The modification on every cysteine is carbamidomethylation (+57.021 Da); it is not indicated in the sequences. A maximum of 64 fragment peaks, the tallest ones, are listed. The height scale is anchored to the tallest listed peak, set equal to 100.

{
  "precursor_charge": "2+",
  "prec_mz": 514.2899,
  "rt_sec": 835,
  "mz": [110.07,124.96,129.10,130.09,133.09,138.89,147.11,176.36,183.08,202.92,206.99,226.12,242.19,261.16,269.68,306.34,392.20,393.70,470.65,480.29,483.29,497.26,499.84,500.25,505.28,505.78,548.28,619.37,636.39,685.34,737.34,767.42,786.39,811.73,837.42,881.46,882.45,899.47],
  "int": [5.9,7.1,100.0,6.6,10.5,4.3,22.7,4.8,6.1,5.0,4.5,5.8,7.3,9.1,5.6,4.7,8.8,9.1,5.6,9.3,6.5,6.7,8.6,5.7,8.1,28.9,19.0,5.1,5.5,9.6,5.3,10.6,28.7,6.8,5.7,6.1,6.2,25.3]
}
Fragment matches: y1 = 147.11, y2 = 261.16, y3 = 392.20, y5 = 548.28, y6 = 685.34, y7 = 786.39, y7++ = 393.70, y8 = 899.47, b2 = 242.19, b4 = 480.29, b6 = 636.39, b7 = 767.42, b8 = 881.46, y1-H2O = 129.10, y1-NH3 = 130.09, y8-NH3 = 882.45, precursor-H2O++ = 505.28, precursor-NH3++ = 505.78, immonium H = 110.07
Proposed peptide: KLTHGVMNK
Conf.: 0.99
Modified residues: none | Theoretical neutral mass: 1026.5644 Da | Share of listed intensity explained: 74% | Taxon: Homo sapiens

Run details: organism=Homo sapiens. Recorded for this sample: strain: HEK293T; medium: DMEM with 10% fetal calf serum and 2 mM glutamine; method: Q Exactive, HCD, label-free. Cleaved with trypsin. Precursor fragmentation: HCD.